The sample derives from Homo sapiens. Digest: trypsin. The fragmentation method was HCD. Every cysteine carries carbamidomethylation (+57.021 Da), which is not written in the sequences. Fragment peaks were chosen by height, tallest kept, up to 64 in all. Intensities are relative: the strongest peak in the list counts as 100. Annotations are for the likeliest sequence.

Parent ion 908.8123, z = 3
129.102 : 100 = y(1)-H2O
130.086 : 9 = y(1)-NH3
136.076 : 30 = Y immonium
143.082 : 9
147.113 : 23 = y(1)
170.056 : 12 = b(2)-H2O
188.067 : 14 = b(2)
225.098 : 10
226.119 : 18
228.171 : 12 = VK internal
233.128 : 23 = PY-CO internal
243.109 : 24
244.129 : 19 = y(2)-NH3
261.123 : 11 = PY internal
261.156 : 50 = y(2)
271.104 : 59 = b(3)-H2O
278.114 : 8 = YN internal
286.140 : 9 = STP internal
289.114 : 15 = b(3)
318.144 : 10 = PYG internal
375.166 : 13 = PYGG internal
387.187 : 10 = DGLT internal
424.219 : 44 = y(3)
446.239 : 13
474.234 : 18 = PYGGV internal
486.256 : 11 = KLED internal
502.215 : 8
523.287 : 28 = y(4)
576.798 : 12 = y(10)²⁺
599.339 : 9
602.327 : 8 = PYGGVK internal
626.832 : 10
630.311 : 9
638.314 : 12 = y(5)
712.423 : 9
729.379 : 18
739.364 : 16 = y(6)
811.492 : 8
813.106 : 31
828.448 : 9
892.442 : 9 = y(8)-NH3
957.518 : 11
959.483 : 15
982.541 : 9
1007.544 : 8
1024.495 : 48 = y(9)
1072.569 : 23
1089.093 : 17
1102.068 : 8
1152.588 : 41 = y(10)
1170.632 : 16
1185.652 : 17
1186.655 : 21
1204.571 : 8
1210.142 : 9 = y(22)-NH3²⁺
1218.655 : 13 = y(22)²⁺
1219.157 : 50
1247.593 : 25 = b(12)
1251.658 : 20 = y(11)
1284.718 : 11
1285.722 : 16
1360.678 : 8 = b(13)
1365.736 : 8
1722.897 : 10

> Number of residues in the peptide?
25 amino acid residues.

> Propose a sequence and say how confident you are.
[Carbamyl]-GSTPYGGVKLEDLIVKDGLTDVYNK - 99%

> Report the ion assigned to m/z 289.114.
m/z 289.114 represents b(3), namely the first 3 residues (GST), charge 1+.

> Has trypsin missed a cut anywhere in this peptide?
Missed cleavages: 2; C-terminal to K9 and K16.

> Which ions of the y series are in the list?
y1, y2, y3, y4, y5, y6, y9, y10, y11 and y22.

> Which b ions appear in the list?
b2, b3, b12 and b13.